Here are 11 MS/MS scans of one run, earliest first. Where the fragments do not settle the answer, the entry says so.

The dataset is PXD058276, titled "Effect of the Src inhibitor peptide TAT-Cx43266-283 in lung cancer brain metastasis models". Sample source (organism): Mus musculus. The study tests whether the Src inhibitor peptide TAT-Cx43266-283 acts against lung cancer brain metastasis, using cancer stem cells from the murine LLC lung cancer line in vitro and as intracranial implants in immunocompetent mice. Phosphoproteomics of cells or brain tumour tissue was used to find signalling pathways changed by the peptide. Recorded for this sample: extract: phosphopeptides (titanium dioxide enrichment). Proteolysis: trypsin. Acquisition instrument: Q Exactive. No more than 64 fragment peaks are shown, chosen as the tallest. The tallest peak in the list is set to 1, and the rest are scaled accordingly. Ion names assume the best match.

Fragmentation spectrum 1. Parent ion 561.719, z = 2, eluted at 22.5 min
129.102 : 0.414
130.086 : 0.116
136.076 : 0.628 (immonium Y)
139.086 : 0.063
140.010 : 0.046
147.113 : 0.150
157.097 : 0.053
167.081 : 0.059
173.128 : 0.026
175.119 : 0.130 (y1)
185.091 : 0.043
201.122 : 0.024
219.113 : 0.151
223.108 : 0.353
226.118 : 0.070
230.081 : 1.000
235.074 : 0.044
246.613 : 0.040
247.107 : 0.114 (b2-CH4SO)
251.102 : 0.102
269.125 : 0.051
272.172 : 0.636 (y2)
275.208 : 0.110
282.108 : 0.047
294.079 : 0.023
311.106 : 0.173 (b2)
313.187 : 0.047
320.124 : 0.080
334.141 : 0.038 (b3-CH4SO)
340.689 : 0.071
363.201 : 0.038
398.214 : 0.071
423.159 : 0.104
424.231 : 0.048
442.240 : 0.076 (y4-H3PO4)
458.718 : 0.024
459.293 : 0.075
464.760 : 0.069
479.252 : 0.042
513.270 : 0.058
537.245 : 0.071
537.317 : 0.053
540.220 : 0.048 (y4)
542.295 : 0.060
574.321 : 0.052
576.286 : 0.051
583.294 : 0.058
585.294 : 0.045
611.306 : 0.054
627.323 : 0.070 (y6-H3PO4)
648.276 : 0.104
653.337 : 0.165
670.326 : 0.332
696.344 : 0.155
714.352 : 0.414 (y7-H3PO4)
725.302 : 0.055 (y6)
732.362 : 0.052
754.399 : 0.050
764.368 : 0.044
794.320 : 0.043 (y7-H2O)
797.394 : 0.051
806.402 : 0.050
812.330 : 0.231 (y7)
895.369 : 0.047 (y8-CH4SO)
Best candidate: YM(+15.99)SGQTS(+79.97)PR, probability 95%
Elemental formula: C42H68N13O19PS
Protein match: Rab5 GDP/GTP exchange factor (Rabgef1, Q9JM13)
Taxon: Mus musculus
Stretches of unproven order: Y1-M2, G4-Q5, T6-S7

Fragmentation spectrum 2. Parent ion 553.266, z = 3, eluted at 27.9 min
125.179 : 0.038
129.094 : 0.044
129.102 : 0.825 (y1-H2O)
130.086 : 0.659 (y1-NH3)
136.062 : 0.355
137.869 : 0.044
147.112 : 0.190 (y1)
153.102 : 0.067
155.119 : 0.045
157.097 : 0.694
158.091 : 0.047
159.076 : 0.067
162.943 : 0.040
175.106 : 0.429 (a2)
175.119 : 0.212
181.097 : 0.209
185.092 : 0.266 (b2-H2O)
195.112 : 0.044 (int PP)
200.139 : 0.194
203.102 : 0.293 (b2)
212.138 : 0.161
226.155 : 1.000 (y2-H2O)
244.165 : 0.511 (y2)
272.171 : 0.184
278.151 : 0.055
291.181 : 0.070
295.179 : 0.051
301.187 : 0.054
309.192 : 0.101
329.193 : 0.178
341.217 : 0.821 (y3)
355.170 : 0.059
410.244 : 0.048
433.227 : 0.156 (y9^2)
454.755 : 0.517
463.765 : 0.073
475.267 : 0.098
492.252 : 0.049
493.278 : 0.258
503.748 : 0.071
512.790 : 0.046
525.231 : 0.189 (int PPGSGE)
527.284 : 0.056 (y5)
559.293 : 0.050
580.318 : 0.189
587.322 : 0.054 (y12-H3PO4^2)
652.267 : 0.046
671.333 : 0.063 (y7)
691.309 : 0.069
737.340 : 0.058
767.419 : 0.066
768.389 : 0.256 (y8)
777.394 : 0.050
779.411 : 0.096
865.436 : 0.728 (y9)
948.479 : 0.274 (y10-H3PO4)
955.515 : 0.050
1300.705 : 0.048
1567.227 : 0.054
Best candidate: TTPSPKT(+79.97)PPGSGEPPK, probability 90% or TTPS(+79.97)PKTPPGSGEPPK, probability 5%
Elemental formula: C69H113N18O27P
Protein match: Microtubule-associated protein tau (Mapt, P10637)
Taxon: Mus musculus
Stretches of unproven order: P3-T7, G10-S11, G12-E13

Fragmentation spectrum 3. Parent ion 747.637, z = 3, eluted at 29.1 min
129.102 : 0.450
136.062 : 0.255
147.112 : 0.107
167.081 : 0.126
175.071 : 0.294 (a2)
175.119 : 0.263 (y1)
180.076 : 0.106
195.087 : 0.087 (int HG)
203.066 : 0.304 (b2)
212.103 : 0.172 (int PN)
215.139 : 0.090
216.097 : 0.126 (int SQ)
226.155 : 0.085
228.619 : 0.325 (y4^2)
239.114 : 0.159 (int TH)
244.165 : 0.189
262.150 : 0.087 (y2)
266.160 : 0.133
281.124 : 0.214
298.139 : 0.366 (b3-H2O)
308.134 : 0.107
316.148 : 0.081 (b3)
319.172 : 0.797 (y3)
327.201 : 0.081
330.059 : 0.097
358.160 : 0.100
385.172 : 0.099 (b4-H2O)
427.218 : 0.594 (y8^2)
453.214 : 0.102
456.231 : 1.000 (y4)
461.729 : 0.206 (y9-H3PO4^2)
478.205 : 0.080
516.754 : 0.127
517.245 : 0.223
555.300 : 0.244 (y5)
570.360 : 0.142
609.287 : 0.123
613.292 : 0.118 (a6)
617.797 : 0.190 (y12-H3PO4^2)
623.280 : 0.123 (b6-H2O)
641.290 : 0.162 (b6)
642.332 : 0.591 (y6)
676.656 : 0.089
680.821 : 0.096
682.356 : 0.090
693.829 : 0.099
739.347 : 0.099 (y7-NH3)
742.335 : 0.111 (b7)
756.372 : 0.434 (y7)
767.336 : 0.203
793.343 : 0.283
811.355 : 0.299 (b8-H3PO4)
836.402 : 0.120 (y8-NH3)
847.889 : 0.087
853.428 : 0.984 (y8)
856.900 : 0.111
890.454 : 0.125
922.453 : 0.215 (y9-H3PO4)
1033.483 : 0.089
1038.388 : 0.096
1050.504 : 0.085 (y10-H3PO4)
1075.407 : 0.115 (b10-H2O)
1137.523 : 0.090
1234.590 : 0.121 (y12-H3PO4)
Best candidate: DSLSTHTS(+79.97)PSQS(+79.97)PNSVHGSR, probability 98%
Elemental formula: C83H135N29O40P2
Protein match: Rabenosyn-5 (Rbsn, Q80Y56)
Taxon: Mus musculus
Stretches of unproven order: D1-S2, S4-H6, S8-S12

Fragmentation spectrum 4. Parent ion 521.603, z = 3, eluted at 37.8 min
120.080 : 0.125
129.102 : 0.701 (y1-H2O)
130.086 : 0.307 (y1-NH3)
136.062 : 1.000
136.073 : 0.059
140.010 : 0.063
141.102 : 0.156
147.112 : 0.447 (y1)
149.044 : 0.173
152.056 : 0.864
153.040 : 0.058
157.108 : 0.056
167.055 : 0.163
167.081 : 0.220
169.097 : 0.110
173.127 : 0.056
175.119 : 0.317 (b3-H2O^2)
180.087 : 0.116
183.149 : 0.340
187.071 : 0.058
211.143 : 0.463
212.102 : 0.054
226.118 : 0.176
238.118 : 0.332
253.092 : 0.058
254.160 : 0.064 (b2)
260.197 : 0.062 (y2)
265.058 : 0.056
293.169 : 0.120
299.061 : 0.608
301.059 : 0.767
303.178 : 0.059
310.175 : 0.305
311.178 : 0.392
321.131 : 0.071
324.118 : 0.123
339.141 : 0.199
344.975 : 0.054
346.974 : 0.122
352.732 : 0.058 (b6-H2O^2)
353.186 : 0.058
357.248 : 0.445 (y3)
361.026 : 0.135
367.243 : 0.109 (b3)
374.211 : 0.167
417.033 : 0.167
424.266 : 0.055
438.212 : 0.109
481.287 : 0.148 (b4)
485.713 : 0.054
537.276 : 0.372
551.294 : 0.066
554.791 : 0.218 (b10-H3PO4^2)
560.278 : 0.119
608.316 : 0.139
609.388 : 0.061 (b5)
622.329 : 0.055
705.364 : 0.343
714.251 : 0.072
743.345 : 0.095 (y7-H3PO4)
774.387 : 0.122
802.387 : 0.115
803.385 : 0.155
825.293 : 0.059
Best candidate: RPINKLDS(+79.97)SDPLK, probability 65% or RPINKLDSS(+79.97)DPLK, probability 35%
Protein match: Epidermal growth factor receptor substrate 15 (Eps15, P42567)
Taxon: Mus musculus

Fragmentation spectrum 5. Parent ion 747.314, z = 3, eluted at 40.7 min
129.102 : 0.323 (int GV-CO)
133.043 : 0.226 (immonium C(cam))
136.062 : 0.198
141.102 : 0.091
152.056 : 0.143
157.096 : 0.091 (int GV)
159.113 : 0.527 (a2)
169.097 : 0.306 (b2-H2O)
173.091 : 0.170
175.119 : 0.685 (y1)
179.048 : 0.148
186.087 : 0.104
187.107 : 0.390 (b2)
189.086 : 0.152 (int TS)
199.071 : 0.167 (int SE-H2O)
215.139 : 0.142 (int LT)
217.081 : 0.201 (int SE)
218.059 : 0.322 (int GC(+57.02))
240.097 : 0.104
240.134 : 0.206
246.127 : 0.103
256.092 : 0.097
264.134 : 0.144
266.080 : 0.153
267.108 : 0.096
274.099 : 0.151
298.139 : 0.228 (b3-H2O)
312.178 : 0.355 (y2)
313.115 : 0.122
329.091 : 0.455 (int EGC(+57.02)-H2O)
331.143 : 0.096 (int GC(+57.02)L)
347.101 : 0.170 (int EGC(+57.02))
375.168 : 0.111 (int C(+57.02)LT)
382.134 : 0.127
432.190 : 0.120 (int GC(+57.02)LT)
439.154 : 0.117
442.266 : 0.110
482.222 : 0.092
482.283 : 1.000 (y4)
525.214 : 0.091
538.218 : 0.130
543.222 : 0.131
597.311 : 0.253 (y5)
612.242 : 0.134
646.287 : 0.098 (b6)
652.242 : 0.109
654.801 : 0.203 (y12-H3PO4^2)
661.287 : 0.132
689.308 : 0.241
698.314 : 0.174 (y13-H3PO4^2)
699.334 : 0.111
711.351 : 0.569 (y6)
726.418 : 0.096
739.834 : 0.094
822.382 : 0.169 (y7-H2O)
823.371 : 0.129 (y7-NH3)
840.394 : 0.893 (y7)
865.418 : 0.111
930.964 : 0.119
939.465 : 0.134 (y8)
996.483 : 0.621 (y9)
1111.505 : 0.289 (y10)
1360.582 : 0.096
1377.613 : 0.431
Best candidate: VSEGC(+57.02)LTSS(+79.97)QDGVENDGLHR, probability 90% or VSEGC(+57.02)LTS(+79.97)SQDGVENDGLHR, probability 10%
Elemental formula: C85H139N28O39PS
Protein match: Pseudouridylate synthase 7 homolog (Pus7, Q91VU7)
Taxon: Mus musculus
Stretches of unproven order: V1-S2, E3-L6, T7-Q10, G17-L18

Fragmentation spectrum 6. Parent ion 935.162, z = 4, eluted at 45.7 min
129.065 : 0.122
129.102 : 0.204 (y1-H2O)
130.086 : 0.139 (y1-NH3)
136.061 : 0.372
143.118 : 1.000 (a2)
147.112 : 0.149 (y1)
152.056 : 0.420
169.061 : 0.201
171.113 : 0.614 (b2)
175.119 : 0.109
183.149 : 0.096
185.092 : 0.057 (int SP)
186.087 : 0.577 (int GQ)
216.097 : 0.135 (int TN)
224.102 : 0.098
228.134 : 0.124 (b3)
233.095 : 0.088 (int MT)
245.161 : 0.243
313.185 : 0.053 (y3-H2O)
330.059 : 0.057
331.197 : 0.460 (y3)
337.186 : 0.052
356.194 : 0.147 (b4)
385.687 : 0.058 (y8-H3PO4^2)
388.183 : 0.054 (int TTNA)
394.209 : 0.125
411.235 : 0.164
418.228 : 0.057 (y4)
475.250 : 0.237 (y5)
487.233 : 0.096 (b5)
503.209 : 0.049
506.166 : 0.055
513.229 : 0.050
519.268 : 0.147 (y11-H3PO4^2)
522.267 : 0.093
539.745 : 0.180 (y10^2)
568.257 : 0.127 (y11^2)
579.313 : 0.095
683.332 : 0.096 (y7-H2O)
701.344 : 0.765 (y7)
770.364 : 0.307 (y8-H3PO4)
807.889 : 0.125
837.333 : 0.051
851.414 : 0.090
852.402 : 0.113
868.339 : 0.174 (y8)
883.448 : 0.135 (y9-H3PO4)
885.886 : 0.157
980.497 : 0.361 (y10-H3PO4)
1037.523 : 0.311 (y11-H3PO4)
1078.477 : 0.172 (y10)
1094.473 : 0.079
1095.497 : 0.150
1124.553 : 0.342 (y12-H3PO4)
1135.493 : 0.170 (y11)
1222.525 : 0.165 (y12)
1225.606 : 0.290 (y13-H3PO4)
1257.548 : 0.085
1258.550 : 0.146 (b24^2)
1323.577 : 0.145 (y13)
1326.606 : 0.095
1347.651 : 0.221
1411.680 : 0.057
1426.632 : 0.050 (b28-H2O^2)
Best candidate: GLGQMTTNADTDGDSYKDKTESVTSGPLS(+79.97)PEGSPSK, probability 90%
Elemental formula: C150H242N41O66PS
Protein match: Beta-adducin (Add2, Q9QYB8)
Taxon: Mus musculus
Stretches of unproven order: G1-L2, T6-V23, P27-L28, P30-E31, P34-S35

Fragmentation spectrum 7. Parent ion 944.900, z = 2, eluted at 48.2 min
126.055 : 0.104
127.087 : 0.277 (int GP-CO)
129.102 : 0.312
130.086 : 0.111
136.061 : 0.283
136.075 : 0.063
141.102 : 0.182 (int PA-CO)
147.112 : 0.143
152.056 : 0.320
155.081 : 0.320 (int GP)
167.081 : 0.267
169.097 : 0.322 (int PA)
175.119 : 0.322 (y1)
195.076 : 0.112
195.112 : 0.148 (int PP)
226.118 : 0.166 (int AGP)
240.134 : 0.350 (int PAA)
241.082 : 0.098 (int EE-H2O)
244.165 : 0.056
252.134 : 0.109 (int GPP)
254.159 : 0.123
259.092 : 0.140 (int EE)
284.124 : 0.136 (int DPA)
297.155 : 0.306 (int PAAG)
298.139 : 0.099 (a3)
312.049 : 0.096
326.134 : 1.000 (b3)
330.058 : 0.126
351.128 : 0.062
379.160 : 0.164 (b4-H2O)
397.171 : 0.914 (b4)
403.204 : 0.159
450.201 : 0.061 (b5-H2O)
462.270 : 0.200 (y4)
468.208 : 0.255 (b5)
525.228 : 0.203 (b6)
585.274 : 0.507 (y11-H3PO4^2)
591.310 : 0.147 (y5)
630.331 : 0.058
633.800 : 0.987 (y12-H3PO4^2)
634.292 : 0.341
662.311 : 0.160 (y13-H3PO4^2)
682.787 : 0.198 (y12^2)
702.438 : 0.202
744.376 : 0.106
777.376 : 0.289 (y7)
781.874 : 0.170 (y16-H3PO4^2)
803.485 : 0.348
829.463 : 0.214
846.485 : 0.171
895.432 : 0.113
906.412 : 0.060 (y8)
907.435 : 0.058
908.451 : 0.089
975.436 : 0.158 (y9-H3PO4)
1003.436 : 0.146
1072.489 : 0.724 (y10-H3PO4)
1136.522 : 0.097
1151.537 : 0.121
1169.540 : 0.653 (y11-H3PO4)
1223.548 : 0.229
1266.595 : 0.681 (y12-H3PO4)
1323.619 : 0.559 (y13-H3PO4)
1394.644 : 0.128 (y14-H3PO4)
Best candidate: (+42.01)-ADPAAGPPPS(+79.97)EGEESTVR, probability 99%
Elemental formula: C75H118N21O34P
Protein match: Protein kinase C beta type (Prkcb, P68404)
Taxon: Mus musculus
Stretches of unproven order: A1-P3, P7-S10, G12-E13, S15-V17

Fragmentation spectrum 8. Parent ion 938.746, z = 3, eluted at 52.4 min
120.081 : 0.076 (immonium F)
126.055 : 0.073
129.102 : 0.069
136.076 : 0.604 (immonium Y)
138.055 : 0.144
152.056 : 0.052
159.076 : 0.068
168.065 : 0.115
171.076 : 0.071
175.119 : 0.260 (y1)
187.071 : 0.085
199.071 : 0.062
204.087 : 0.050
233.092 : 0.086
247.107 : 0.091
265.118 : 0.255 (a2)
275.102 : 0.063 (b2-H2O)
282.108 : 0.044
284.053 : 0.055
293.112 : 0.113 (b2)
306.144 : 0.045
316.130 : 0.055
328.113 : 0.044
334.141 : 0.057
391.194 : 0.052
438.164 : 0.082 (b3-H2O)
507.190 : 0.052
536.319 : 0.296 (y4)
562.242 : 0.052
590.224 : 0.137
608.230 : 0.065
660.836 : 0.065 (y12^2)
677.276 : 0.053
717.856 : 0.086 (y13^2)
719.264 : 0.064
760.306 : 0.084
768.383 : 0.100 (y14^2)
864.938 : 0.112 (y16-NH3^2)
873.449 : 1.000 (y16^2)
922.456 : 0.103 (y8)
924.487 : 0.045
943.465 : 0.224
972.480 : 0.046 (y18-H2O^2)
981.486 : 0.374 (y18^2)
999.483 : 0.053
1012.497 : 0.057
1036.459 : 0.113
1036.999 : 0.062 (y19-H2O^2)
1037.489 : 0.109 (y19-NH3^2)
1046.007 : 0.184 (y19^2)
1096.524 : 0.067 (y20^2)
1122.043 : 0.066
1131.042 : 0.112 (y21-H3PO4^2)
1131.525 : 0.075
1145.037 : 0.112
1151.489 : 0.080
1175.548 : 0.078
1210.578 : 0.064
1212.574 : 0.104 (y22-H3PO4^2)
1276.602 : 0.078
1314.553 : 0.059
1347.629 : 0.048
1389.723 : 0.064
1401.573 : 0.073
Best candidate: EYYS(+79.97)TESEPLTNGGQRPSSDTFLR, probability 90% or EYYST(+79.97)ESEPLTNGGQRPSSDTFLR, probability 5%
Elemental formula: C117H177N32O47P
Protein match: Bridge-like lipid transfer protein family member 3B (Bltp3b, A2RSJ4)
Taxon: Mus musculus
Stretches of unproven order: E1-Y2, Y3-S4, S7-E8, P9-L10, G13-R16, P17-D20, T21-L23

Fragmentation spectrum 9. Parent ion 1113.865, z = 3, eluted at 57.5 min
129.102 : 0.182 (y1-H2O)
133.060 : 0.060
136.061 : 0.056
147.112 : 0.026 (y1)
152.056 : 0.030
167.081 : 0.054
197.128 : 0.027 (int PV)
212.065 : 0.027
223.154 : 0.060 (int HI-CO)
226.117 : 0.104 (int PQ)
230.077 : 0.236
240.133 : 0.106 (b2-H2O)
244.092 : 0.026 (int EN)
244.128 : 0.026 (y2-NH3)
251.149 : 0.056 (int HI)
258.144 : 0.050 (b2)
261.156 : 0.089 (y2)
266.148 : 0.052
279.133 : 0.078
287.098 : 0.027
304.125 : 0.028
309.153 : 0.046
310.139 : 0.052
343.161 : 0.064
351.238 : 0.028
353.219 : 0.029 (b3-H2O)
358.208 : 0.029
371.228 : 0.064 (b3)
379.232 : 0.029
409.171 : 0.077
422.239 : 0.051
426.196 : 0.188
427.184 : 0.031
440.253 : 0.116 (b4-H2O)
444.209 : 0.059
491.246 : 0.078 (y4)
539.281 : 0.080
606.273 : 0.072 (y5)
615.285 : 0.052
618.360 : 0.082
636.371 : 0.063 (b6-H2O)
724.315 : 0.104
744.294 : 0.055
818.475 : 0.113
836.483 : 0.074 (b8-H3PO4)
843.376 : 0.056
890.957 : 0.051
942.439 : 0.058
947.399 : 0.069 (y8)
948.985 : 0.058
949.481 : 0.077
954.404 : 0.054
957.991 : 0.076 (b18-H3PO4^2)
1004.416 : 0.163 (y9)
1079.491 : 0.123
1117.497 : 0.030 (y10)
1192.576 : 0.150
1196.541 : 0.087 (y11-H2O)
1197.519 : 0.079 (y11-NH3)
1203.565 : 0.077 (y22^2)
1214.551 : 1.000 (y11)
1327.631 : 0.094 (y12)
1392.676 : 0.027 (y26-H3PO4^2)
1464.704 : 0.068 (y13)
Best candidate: EKISPVS(+79.97)LPQC(+57.02)ATGEVVHIPIGPEDDTENK, probability 60% or EKIS(+79.97)PVSLPQC(+57.02)ATGEVVHIPIGPEDDTENK, probability 30%
Protein match: Proliferation marker protein Ki-67 (Mki67, E9PVX6)
Taxon: Mus musculus

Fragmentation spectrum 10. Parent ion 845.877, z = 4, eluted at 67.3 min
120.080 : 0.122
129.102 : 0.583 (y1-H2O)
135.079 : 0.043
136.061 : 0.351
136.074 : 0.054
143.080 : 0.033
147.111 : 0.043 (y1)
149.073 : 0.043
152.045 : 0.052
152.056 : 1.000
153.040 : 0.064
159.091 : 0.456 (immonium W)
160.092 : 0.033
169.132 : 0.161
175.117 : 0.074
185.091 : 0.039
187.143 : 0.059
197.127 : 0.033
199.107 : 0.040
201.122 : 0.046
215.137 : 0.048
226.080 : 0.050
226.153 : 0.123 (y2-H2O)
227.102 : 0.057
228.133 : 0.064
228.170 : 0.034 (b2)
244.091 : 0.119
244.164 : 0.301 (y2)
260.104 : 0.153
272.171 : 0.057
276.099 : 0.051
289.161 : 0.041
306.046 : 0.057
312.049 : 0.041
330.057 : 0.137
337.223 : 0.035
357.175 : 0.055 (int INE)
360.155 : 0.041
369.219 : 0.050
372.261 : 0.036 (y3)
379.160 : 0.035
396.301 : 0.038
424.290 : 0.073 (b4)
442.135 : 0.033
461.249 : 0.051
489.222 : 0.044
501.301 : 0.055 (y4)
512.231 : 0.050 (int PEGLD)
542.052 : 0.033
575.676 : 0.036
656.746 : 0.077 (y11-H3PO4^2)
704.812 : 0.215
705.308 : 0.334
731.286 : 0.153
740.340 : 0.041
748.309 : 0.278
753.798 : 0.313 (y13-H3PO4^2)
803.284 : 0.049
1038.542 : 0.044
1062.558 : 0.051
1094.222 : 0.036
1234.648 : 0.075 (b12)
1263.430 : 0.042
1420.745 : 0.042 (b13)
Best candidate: KVPVPEGLDLDAWINEPPS(+79.97)DSES(+79.97)EDEKPK, probability 35% or KVPVPEGLDLDAWINEPPS(+79.97)DS(+79.97)ESEDEKPK, probability 30% or KVPVPEGLDLDAWINEPPSDS(+79.97)ES(+79.97)EDEKPK, probability 25%
Protein match: AP-3 complex subunit delta-1 (Ap3d1, O54774)
Taxon: Mus musculus

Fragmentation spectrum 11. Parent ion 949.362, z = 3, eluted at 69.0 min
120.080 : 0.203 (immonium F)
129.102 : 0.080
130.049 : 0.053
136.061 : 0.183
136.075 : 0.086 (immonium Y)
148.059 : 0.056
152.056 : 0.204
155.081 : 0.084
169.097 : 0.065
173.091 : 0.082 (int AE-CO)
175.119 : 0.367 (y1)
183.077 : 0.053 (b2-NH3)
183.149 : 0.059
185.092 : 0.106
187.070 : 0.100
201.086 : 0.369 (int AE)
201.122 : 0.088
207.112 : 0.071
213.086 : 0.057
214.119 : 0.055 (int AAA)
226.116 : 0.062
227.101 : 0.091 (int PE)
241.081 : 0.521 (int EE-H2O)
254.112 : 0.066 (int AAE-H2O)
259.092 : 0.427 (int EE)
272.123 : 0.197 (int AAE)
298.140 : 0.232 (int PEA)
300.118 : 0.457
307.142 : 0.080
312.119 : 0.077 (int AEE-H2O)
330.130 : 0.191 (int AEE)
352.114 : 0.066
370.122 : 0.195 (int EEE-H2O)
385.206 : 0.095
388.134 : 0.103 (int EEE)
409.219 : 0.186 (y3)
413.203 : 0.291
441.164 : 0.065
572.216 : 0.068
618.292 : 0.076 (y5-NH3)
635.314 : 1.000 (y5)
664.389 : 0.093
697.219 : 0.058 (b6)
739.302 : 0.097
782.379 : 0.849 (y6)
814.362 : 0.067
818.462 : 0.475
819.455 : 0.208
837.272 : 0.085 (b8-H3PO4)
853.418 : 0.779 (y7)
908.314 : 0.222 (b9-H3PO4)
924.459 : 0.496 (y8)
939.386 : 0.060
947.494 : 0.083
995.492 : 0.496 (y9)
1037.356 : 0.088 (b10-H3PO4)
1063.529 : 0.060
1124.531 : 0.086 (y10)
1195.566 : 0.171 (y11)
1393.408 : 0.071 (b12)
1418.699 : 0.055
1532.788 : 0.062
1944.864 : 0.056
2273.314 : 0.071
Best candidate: AQNS(+79.97)TDS(+79.97)AAEEEEEAEAAAFPEAYR, probability 65% or AQNST(+79.97)DS(+79.97)AAEEEEEAEAAAFPEAYR, probability 20% or AQNS(+79.97)T(+79.97)DSAAEEEEEAEAAAFPEAYR, probability 10%
Protein match: Brain-enriched guanylate kinase-associated protein (Begain, Q68EF6)
Taxon: Mus musculus